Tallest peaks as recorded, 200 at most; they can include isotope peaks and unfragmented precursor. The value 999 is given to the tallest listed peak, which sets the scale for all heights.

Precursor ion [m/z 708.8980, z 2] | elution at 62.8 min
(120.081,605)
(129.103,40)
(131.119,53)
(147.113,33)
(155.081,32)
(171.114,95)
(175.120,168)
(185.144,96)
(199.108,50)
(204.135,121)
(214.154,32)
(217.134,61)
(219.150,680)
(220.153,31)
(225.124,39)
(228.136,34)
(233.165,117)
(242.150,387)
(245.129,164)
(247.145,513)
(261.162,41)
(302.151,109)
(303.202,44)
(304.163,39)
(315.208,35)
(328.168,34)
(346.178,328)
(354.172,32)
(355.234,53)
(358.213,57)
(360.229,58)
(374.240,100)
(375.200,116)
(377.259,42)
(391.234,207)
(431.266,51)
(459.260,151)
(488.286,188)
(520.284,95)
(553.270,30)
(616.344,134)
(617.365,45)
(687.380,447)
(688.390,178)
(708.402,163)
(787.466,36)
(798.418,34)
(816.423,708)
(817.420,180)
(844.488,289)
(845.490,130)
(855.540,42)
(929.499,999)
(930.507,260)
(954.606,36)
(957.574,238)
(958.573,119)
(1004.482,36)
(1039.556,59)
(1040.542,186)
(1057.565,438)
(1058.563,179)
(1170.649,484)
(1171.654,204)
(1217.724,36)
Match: FVLQLEAQLAER
ID confidence: 0.99
Mods: none
Monoisotopic mass: 1415.7773 Da
Error: +3.0 ppm
Bond coverage: 9 of 11
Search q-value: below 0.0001
Protein: ClpA, ATP-dependent Clp protease, ATP-binding subunit ClpA (clpA, Q57CX0)
Location: 677-688
Organism: Brucella abortus
Observed mass: 1415.781 Da
Annotation:
| m/z | ion |
|---|---|
| 120.081 | immonium F |
| 175.120 | y1 |
| 214.154 | int LQ-CO |
| 219.150 | a2 |
| 220.153 | a2 iso1 |
| 242.150 | int LQ |
| 247.145 | b2 |
| 304.163 | y2 |
| 355.234 | int LQL |
| 360.229 | b3 |
| 375.200 | y3 |
| 488.286 | b4 |
| 520.284 | y9-H2O²⁺ |
| 616.344 | y5 |
| 687.380 | y6 |
| 798.418 | y7-H2O |
| 816.423 | y7 |
| 817.420 | y7 iso1 |
| 1039.556 | y9-H2O |
| 1040.542 | y9-NH3 |
| 1057.565 | y9 |
| 1058.563 | y9 iso1 |
| 1170.649 | y10 |
| 1171.654 | y10 iso1 |
Apparently also in the isolation window: TPFIIGVAGSVAVGK (2+), giving y1 147.113, b2 199.108, y2 204.135, y3 303.202, b3 346.178, y4 374.240, b4 459.260, y7 617.365, y9 787.466, y10 844.488, y11 957.574, y13 1217.724

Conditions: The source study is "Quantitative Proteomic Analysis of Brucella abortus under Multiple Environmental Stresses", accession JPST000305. The sample was obtained from Brucella abortus. The sample: strain: 104-M; material: cells. Peptides were generated by digestion with trypsin. Acquired on Q Exactive.